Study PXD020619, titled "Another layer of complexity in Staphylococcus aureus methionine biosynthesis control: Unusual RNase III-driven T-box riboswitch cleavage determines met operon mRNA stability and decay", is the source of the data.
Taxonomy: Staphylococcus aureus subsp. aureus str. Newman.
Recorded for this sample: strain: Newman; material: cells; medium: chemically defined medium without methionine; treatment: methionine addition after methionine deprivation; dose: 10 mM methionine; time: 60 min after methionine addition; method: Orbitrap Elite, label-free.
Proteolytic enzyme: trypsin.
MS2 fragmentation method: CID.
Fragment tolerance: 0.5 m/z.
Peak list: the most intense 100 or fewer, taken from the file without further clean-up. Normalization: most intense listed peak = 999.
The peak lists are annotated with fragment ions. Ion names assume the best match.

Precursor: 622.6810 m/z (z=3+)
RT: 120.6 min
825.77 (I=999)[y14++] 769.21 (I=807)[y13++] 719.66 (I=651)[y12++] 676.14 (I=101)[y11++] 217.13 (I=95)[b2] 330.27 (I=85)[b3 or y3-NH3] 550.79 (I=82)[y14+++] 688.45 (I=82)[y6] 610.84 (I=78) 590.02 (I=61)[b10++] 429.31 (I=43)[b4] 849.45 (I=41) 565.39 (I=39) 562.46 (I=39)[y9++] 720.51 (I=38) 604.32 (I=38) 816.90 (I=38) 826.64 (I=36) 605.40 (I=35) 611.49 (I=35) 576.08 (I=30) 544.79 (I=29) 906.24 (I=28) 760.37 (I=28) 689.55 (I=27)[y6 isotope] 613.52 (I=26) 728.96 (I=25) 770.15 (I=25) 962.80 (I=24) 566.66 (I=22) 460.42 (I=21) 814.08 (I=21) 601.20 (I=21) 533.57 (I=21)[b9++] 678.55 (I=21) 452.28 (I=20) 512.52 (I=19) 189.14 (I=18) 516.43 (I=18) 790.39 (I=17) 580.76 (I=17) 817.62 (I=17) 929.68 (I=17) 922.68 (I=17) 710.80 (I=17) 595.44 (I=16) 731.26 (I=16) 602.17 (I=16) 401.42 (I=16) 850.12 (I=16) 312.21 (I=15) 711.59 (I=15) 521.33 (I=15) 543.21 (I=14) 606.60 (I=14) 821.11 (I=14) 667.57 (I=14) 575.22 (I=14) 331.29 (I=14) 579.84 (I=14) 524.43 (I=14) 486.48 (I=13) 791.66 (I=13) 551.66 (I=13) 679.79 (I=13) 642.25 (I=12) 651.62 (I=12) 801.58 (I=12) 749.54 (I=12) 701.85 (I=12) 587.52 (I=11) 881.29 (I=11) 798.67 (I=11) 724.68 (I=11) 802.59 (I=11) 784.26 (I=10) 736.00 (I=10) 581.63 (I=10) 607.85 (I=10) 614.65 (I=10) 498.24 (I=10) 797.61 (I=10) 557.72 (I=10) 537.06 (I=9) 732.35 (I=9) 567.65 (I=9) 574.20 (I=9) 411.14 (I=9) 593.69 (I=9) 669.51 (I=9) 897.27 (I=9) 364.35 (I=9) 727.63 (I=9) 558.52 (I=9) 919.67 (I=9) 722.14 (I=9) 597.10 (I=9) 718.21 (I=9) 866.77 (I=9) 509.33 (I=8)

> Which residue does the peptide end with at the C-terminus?
Lysine (K).

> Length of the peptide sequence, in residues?
It has 16 residues.

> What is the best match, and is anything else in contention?
SEIVSLNH[+57.0215]QILDLLSK
Est. probability: 0.90

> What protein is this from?
DAHP synthetase-chorismate mutase (NWMN_1630, A0A0H3K927), residues 10 to 25.